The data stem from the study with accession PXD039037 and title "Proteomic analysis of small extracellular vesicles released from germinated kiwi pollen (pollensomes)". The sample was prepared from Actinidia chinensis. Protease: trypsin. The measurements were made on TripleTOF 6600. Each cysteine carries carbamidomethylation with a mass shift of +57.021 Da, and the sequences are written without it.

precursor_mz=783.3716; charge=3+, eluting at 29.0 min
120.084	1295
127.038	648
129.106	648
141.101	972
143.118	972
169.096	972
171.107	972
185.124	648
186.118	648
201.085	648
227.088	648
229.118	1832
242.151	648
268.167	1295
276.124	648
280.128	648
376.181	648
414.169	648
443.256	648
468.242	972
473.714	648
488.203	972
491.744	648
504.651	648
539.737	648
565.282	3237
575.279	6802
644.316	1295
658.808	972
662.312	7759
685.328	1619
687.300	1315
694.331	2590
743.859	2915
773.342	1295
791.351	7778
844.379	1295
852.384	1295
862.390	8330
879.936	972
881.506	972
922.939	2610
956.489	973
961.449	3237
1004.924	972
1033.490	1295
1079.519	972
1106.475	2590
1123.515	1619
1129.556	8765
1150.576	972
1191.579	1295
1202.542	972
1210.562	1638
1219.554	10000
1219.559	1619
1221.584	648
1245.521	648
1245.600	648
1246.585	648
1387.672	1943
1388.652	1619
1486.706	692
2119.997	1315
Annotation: 575.279 (y5), 662.312 (y6 +S), 791.351 (y7 +E), 862.390 (y8 +A), 961.449 (y9 +V), 1129.556 (y11 +PA), 565.282 (y11^2), 922.939 (y17^2), 2119.997 (y19 +FQ), 229.118 (b2 +LD), 376.181 (b3 +F), 1106.475 (b9), 1219.559 (b10 +L), 658.808 (b11^2 +P), 1387.672 (b12 +A), 694.331 (b12^2), 1486.706 (b13 +V), 743.859 (b13^2), 773.342 (y7-H2O), 844.379 (y8-H2O), 1202.542 (b10-NH3), 685.328 (b12-H2O^2), 141.101 (int PA-CO), 169.096 (int PA), 201.085 (int AE), 242.151 (int AVA), 268.167 (int PAV), 468.242 (int PAVAE)
Top hit: LDFQSDDRELPAVAESPSSER
Reliability: very high, 99%
Mods: none; Calculated monoisotopic mass: 2347.0928 Da; Precursor error: +0.1 ppm; Share of listed intensity explained: 64%; Backbone bonds with an ion: 11 of 20; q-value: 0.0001; Neutral mass: 2347.093 Da